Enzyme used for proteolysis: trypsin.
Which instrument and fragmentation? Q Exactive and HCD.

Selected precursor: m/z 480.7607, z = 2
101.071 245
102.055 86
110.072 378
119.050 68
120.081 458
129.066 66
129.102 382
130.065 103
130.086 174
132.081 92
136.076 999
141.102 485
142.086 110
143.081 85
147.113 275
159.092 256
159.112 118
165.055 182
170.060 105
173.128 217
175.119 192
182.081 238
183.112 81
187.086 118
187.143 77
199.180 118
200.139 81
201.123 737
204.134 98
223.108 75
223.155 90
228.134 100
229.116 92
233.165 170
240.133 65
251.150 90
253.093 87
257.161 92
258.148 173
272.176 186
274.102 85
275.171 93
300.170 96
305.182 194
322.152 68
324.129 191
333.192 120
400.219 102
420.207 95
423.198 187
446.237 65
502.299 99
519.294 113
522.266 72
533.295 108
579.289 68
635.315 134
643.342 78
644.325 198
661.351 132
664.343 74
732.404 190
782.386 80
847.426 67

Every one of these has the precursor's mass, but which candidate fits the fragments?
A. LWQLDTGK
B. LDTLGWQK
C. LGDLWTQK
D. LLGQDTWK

(A)

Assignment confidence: 99%
Fragment assignments:
m/z 101.07: imm(Q)
m/z 129.10: y1-H2O
m/z 130.09: y1-NH3
m/z 147.11: y1
m/z 159.09: imm(W)
m/z 204.13: y2
m/z 258.15: y5-H2O(2+)
m/z 272.18: a2
m/z 274.10: int DTG
m/z 300.17: b2
m/z 305.18: y3
m/z 420.21: y4
m/z 533.30: y5
m/z 643.34: y6-H2O
m/z 644.33: y6-NH3
m/z 661.35: y6
m/z 847.43: y7